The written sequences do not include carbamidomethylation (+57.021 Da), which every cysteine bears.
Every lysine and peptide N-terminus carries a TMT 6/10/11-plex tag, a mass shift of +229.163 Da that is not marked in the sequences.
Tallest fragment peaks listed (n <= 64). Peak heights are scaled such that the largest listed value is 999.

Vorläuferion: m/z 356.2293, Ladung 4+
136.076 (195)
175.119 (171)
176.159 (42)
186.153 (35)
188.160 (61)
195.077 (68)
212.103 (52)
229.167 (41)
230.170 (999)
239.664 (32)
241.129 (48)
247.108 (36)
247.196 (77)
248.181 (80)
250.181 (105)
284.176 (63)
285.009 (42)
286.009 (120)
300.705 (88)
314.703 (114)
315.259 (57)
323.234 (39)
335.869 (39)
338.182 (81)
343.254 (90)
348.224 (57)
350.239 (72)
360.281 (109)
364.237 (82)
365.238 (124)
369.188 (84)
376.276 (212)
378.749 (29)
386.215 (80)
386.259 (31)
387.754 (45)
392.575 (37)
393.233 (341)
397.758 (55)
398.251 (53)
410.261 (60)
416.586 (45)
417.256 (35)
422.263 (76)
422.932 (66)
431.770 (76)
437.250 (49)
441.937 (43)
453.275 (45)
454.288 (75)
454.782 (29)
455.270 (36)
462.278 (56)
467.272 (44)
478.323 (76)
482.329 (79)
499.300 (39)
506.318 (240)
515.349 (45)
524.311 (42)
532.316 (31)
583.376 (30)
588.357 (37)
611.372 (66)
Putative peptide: LREVYRK
Confidence: high, 98%
Other contenders: none found
PTMs: only the fixed ones
Calculated monoisotopic mass: 1420.8920 Da
Precursor error: -2.8 ppm
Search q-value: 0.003
Neutral mass: 1420.888 Da
Ions assigned:
136.076 (195) (imm Y)
175.119 (171) (?)
176.159 (42) (?)
186.153 (35) (?)
188.160 (61) (?)
195.077 (68) (?)
212.103 (52) (?)
229.167 (41) (?)
230.170 (999) (whole tag)
239.664 (32) (?)
241.129 (48) (?)
247.108 (36) (?)
247.196 (77) (?)
248.181 (80) (?)
250.181 (105) (b2++)
284.176 (63) (?)
285.009 (42) (?)
286.009 (120) (?)
300.705 (88) (?)
314.703 (114) (b3++)
315.259 (57) (a1+)
323.234 (39) (?)
335.869 (39) (?)
338.182 (81) (?)
343.254 (90) (b1+)
348.224 (57) (y3++)
350.239 (72) (?)
360.281 (109) (?)
364.237 (82) (b4++)
365.238 (124) (?)
369.188 (84) (?)
376.276 (212) (y1+)
378.749 (29) (?)
386.215 (80) (?)
386.259 (31) (?)
387.754 (45) (?)
392.575 (37) (?)
393.233 (341) (?)
397.758 (55) (y4++)
398.251 (53) (?)
410.261 (60) (?)
416.586 (45) (?)
417.256 (35) (?)
422.263 (76) (?)
422.932 (66) (?)
431.770 (76) (?)
437.250 (49) (b5-NH3++)
441.937 (43) (?)
453.275 (45) (y5-H2O++)
454.288 (75) (?)
454.782 (29) (?)
455.270 (36) (?)
462.278 (56) (y5++)
467.272 (44) (?)
478.323 (76) (?)
482.329 (79) (b2-NH3+)
499.300 (39) (?)
506.318 (240) (?)
515.349 (45) (y2-NH3+)
524.311 (42) (?)
532.316 (31) (?)
583.376 (30) (?)
588.357 (37) (?)
611.372 (66) (b3-NH3+)

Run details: The biological material was derived from Homo sapiens. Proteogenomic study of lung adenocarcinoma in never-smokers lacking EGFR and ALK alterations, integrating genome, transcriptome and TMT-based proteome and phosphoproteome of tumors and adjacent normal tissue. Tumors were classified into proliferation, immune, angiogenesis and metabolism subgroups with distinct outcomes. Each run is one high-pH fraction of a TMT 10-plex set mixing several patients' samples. Sample conditions: material: lung tissue; clinical group: never-smoker lung adenocarcinoma without EGFR or ALK alteration; extract: tryptic peptides, high-pH reversed-phase fraction, global proteome; fraction: 19. Proteins were digested with trypsin. Which instrument and fragmentation? Q Exactive and HCD.